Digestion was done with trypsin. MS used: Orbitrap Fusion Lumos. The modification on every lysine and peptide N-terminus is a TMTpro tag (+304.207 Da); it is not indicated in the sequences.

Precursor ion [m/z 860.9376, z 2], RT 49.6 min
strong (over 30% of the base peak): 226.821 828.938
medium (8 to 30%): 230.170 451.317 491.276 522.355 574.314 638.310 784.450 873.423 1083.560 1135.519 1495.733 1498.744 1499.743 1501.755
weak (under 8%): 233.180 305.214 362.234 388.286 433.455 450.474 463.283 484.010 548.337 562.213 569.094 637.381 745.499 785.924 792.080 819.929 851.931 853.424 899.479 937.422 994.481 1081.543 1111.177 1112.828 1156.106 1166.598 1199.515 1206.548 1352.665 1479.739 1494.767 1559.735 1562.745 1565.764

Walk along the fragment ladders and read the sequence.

Precursor m/z = 860.9376, charge = 2+, neutral mass = 1719.861 Da.

The y ions, taken from the C-terminus, build up from water plus a proton (19.018):
y1 451.317: +432.299 = K(+304.21)
y2 522.355: +71.038 = A
y3 637.381: +115.026 = D
y4 784.450: +147.069 = F
y5 899.479: +115.029 = D
y7 1083.560: +184.081 = a mass that would fit P + S
Last y ion to MH+: 637.31 = a mass that would fit M(+15.99) + W, after taking off the terminal +304.21

b ladder from the N-terminus, baseline proton = 1.007:
b1 362.234: +361.227 = G with the terminal +304.21
b2 491.276: +129.042 = E
b3 638.310: +147.034 = M(+15.99)
b(n) 937.422: +299.112 = a stretch of undetermined residues
b(n) 1199.515: +262.093 = a mass that would fit D + F, or M + M
Delta mass, final b ion to full peptide (MH+ minus water): 503.34 = a mass that would fit A + K(+304.21)

Combined: GEM(ox)[184.081]DFDAK. These steps give only the mass of each gap.

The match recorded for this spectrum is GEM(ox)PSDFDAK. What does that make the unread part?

184.081 Da is PS, whose residues add up to 184.085.
The peptide's calculated mass is 1719.863 Da.

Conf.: 99%
Peak annotations: 451.317 [y1], 522.355 [y2], 637.381 [y3], 784.450 [y4], 899.479 [y5], 1083.560 [y7], 362.234 [b1], 491.276 [b2], 638.310 [b3], 937.422 [b6], 1199.515 [b8], 1166.598 [y8-64], 574.314 [b3-64], 873.423 [b6-64], 1135.519 [b8-64], 1206.548 [b9-64], 463.283 [a2], 828.938 [precursor-64^2], 851.931 [precursor-18^2], 562.213 [int(PSDFD)], 305.214 [intact tag]